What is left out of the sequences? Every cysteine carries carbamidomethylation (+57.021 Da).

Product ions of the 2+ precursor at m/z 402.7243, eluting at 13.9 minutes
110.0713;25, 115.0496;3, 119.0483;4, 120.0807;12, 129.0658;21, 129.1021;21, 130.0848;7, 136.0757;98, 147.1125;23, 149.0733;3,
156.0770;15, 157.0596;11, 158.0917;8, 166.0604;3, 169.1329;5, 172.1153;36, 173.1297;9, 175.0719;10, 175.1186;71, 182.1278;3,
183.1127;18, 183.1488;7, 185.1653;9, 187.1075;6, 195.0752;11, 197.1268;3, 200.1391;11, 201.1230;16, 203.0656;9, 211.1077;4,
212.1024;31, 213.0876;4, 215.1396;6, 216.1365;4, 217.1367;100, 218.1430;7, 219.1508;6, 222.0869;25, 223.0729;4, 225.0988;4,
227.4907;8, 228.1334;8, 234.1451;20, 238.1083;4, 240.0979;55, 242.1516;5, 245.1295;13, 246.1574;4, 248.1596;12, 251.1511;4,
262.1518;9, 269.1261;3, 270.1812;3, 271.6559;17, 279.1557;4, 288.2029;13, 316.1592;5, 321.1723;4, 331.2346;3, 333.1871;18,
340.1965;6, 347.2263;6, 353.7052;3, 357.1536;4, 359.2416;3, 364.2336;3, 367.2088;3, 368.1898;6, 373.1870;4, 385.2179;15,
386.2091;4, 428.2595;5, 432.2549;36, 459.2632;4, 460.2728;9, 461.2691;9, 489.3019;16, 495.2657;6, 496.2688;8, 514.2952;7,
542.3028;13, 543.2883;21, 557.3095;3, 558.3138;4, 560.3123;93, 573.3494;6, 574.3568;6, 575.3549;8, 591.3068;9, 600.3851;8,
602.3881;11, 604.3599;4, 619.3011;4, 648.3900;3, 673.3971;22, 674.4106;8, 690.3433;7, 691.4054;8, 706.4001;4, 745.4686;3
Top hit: MIQVASR (95%); else MLQVASR (5%)
I/L variants: identical fragment masses.
PTMs: none
Chemical formula: C33H61N11O10S
Share of listed intensity explained: 33%
Bond coverage: 6 of 6
Peak assignments for the first candidate: y1 (175.1186); y2 (262.1518); y3 (333.1871); y4 (432.2549); y5 (560.3123); y6 (673.3971); b2 (245.1295); b3 (373.1870); b5 (543.2883); y1-NH3 (158.0917); y3-NH3 (316.1592); y5-H2O (542.3028); y5-H2O++ (271.6559); a2 (217.1367)

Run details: Sample: Bos taurus. Conditions of this sample: strain: Holstein; material: rumen epithelium. Proteins were subjected to digestion with trypsin. Instrument: Q Exactive HF, HCD.